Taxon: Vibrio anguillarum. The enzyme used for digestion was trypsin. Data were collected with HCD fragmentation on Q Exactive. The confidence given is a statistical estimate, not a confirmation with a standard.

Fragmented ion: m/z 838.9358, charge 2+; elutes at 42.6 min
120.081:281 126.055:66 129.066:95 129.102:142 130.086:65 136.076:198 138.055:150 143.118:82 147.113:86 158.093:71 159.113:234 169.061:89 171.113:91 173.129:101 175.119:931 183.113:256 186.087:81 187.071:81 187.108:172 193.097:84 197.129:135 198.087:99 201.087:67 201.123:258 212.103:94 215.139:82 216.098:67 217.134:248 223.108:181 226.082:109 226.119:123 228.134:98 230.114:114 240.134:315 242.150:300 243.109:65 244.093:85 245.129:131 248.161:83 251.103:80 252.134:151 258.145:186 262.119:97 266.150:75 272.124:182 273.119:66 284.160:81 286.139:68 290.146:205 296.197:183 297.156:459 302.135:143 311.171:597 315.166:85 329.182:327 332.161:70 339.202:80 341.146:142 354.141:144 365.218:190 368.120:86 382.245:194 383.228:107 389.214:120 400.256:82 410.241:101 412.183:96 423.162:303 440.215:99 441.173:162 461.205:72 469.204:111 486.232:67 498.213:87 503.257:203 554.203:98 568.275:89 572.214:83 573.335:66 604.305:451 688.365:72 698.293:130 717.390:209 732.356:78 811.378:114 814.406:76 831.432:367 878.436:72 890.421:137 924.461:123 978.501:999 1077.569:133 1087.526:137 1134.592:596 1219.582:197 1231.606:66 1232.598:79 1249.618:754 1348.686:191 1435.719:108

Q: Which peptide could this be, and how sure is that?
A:
- AGLSVDGVFNLTNVDR	99%

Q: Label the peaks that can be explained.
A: [(120.081, "imm. F"), (129.066, "b2"), (143.118, "GL-CO internal"), (158.093, "y1-NH3"), (159.113, "SV-CO internal"), (171.113, "GL internal"), (173.129, "LS-CO internal"), (175.119, "y1"), (183.113, "LS-H2O internal"), (187.108, "SV internal"), (197.129, "LT-H2O internal"), (198.087, "TN-H2O internal"), (201.123, "LS internal"), (215.139, "LT internal"), (216.098, "TN internal"), (228.134, "NL internal"), (240.134, "GLS-H2O internal"), (242.150, "b3"), (258.145, "GLS internal"), (262.119, "FN internal"), (272.124, "VDG internal"), (273.119, "y2-NH3"), (290.146, "y2"), (297.156, "TNV-H2O internal"), (302.135, "SVD internal"), (311.171, "b4-H2O"), (315.166, "TNV internal"), (329.182, "b4"), (389.214, "y3"), (410.241, "b5-H2O"), (486.232, "y4-NH3"), (503.257, "y4"), (604.305, "y5"), (717.390, "y6"), (814.406, "y7-NH3"), (831.432, "y7"), (978.501, "y8"), (1077.569, "y9"), (1134.592, "y10"), (1231.606, "y11-H2O"), (1232.598, "y11-NH3"), (1249.618, "y11"), (1348.686, "y12"), (1435.719, "y13")]